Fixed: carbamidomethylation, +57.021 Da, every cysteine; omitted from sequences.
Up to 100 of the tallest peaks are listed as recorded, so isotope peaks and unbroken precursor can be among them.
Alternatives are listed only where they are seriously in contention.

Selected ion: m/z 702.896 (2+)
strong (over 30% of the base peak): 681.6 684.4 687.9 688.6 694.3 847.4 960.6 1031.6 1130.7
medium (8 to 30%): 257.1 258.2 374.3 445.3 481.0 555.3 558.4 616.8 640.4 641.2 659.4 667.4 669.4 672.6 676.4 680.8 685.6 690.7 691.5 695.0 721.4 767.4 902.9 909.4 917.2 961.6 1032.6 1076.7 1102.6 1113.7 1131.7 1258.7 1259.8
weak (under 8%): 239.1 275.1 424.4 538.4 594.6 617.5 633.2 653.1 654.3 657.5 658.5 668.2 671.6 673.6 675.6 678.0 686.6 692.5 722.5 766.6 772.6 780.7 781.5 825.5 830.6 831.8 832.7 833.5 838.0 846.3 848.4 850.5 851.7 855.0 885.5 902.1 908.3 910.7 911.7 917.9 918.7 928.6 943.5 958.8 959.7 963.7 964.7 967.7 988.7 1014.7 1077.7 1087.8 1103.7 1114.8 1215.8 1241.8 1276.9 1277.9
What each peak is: 257.1 y2-H2O, 258.2 y2-NH3, 275.1 y2, 374.3 y3, 445.3 y4, 481.0 b7^2, 538.4 b4-NH3, 555.3 b4, 558.4 y5, 667.4 b5-NH3, 668.2 b5-NH3 iso1, 684.4 b5, 694.3 precursor-H2O^2, 721.4 y6, 722.5 y6 iso1, 847.4 b6, 848.4 b6 iso1, 850.5 y7, 851.7 y7 iso1, 943.5 b7-NH3, 960.6 b7, 961.6 b7 iso1, 963.7 y8, 964.7 y8 iso1, 1031.6 b8, 1032.6 b8 iso1, 1076.7 y9, 1077.7 y9 iso1, 1102.6 a9, 1113.7 b9-NH3, 1114.8 b9-NH3 iso1, 1130.7 b9, 1131.7 b9 iso1, 1215.8 y10-NH3, 1241.8 b10-NH3, 1258.7 b10, 1259.8 b10 iso1
Best candidate: [+43.0058]-ERILEYLAVQK [good]
PTMs: carbamylation on the N-terminus
Elemental formula: C63H105N17O19
From protein: Lon protease 1 (lon1, P37945)
Position in protein: 330-340
Neutral mass: 1403.777 Da
Order taken from the database: E1-R2

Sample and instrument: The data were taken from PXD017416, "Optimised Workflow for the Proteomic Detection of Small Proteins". The sample was taken from Bacillus subtilis subsp. subtilis str. 168. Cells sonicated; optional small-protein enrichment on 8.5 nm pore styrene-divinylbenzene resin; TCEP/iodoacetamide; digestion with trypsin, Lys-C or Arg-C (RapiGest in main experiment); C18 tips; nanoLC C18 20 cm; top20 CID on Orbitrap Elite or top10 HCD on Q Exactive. The sample: strain: 168 trp+; material: cells; extract: Lys-C digest; method: LTQ Orbitrap Elite, CID. Digest: trypsin. Acquired with CID fragmentation. Fragments were measured at unit resolution, so match them within 0.5 m/z.